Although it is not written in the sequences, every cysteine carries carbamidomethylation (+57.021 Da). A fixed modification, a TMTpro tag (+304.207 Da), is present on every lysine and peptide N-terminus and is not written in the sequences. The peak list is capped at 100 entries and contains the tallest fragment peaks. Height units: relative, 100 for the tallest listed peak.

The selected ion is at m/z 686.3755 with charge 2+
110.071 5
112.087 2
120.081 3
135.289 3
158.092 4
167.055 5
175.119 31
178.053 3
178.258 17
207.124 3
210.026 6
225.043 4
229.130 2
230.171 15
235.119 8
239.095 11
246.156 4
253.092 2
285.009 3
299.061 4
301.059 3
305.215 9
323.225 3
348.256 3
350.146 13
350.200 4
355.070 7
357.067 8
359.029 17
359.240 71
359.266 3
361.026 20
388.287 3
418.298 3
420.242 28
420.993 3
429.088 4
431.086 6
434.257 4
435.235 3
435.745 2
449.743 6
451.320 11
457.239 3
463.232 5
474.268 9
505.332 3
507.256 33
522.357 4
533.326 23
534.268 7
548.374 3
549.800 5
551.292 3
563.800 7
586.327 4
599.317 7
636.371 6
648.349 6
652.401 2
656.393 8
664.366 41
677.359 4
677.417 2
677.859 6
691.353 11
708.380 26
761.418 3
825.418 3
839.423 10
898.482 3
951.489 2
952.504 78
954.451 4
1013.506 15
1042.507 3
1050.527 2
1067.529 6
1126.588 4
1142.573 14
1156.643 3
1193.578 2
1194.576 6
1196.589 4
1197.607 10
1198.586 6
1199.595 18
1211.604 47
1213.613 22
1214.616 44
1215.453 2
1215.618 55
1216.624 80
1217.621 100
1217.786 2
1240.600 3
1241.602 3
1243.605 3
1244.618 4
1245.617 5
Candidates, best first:
#1 DLMPHDLAR (near certain)
PTMs: only the fixed ones
Monoisotopic mass: 1370.7301 Da
Mass error: +4.6 ppm
Share of listed intensity explained: 41%
Bonds covered: 8 of 8
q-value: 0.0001
Protein: Trifunctional enzyme subunit beta, mitochondrial (Hadhb, Q99JY0)
Organism: Mus musculus
Order not fixed by the main ion series: none
Explained peaks: 110.071 is immonium H, 112.087 is immonium R-NH3, 158.092 is y1-NH3, 175.119 is y1, 229.130 is y2-NH3, 246.156 is y2, 305.215 is intact tag, 350.146 is int. PHD, 359.240 is y3, 420.242 is b1, 449.743 is b5++, 457.239 is y4-NH3, 463.232 is int. PHDL, 474.268 is y4, 505.332 is a2, 507.256 is b6++, 533.326 is b2, 534.268 is int. PHDLA, 563.800 is b7++, 599.317 is b8++, 636.371 is a3, 664.366 is b3, 677.859 is precursor-NH3++, 691.353 is y6-NH3, 708.380 is y6, 761.418 is b4, 839.423 is y7, 898.482 is b5, 952.504 is y8, 1013.506 is b6, 1126.588 is b7

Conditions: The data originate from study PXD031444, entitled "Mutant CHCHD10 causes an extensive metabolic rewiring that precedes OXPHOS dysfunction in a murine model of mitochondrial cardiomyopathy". Biological source: Mus musculus. Sample conditions: material: heart. enzyme=trypsin. Run on Orbitrap Fusion Lumos, fragmented with HCD.